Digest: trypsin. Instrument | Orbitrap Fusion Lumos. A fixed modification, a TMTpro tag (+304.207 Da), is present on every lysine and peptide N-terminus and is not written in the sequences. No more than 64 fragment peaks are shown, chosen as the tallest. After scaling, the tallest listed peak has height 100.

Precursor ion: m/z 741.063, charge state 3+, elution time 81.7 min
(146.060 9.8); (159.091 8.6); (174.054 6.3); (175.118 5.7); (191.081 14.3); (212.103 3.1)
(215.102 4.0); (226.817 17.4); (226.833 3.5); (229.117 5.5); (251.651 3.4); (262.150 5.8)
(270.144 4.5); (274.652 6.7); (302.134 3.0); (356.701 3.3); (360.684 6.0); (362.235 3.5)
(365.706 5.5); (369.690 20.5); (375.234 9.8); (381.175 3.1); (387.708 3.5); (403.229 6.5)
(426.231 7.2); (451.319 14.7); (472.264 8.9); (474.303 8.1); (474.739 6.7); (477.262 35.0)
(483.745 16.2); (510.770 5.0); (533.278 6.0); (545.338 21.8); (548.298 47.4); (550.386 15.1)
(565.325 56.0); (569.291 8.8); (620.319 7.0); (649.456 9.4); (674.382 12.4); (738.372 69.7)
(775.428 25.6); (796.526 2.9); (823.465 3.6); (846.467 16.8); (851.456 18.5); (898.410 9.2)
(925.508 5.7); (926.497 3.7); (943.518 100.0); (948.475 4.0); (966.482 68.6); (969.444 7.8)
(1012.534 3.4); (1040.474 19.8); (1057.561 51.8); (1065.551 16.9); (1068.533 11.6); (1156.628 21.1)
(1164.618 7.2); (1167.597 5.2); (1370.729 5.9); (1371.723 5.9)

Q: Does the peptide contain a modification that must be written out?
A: Yes, as follows: oxidation to kynurenine on W4.

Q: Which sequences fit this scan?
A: GDAW[+3.9949]IDVVNPATEAVISR [very likely, 90%]

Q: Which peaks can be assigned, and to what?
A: 175.118: y1+ +R, 262.150: y2+ +S, 375.234: y3+ +I, 474.303: y4+ +V, 545.338: y5+ +A, 674.382: y6+ +E, 775.428: y7+ +T, 846.467: y8+ +A, 943.518: y9+ +P, 472.264: y9++, 1057.561: y10+ +N, 1156.628: y11+ +V, 1370.729: y13+ +DV, 362.235: b1+ +G, 477.262: b2+ +D, 548.298: b3+ +A, 738.372: b4+ +W[+3.9949], 851.456: b5+ +I, 966.482: b6+ +D, 1065.551: b7+ +V, 1164.618: b8+ +V, 925.508: y9-H2O+, 926.497: y9-NH3+, 948.475: b6-H2O+, 823.465: a5+, 212.103: int NP, 215.102: int DV, 229.117: int ID, 270.144: int PAT, 302.134: int ATE, 569.291: int PATEAV, 159.091: immonium W, 1371.723: y13+ M+1

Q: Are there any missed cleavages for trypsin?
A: None present.